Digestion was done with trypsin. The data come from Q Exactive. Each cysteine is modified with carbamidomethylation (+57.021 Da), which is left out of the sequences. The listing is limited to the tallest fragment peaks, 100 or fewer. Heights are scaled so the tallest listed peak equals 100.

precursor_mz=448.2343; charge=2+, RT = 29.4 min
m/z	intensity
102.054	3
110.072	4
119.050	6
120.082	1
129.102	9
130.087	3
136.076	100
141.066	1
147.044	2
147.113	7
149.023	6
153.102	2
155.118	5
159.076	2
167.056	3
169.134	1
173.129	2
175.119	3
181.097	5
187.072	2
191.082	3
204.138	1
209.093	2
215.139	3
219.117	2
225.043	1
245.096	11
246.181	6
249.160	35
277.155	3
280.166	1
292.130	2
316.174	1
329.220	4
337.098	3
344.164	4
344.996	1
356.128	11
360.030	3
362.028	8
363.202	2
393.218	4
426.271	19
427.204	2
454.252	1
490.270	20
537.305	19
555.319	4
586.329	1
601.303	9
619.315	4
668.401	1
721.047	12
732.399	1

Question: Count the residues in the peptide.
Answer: It contains 7 residues.

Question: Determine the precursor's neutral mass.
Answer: (m/z − 1.00728) × 2 = 894.454 Da.

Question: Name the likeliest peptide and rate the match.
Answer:
1. YIEPM(ox)VK, firm

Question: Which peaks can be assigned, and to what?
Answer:
y1 +K 147.11
y2 +V 246.18
y3 +M(ox) 393.22
y4 +P 490.27
y5 +E 619.32
y6 +I 732.40
b2 +YI 277.16
y1-18 129.10
y1-17 130.09
y3-64 329.22
y4-64 426.27
y5-64 555.32
y5-18 601.30
y6-64 668.40
a2 249.16
int PM(ox) 245.10
int PM(ox)V 344.16
immonium E 102.05
immonium Y 136.08

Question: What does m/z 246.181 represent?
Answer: m/z 246.181: y2, the last 2 residues (VK), charge 1+.